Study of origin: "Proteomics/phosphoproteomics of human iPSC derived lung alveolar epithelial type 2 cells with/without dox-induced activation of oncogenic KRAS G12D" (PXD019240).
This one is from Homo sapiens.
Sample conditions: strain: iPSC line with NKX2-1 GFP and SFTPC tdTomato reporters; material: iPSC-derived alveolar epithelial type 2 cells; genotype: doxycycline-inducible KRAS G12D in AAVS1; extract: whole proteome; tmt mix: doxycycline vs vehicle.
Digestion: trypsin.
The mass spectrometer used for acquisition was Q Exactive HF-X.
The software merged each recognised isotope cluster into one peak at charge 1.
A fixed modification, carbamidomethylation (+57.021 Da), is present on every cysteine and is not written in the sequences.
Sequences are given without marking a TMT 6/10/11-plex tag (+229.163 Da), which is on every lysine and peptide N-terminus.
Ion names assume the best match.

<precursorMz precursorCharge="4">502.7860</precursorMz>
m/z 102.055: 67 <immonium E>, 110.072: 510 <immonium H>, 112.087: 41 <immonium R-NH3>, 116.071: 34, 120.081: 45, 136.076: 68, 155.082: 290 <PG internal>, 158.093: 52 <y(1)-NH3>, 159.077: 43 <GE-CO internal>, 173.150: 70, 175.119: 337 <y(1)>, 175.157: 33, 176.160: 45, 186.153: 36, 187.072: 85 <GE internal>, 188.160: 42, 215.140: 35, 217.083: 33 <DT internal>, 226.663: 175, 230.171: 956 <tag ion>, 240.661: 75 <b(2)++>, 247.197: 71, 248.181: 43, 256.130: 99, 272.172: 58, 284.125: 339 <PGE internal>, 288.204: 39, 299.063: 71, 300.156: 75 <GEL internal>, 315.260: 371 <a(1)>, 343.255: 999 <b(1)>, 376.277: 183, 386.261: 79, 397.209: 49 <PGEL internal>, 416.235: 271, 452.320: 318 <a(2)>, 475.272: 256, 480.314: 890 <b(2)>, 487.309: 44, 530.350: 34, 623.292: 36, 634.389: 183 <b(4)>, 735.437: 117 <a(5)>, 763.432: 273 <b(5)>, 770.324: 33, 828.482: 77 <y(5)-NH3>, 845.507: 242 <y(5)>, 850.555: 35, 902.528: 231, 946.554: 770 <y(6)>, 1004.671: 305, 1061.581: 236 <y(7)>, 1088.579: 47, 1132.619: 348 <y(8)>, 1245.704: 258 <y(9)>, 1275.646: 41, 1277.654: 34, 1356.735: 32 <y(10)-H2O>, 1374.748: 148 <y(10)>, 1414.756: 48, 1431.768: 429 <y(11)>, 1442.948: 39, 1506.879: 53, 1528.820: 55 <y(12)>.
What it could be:
1) LHPGELADTPKSER (99%)
Molecular formula: C82[13C]8H148N22[15N]2O27
Theoretical neutral mass: 2007.1155 Da
Intensity explained: 76%
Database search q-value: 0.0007
Organism: Homo sapiens
Neutral mass: 2007.115 Da
Residues whose order the peaks leave open: P10-E13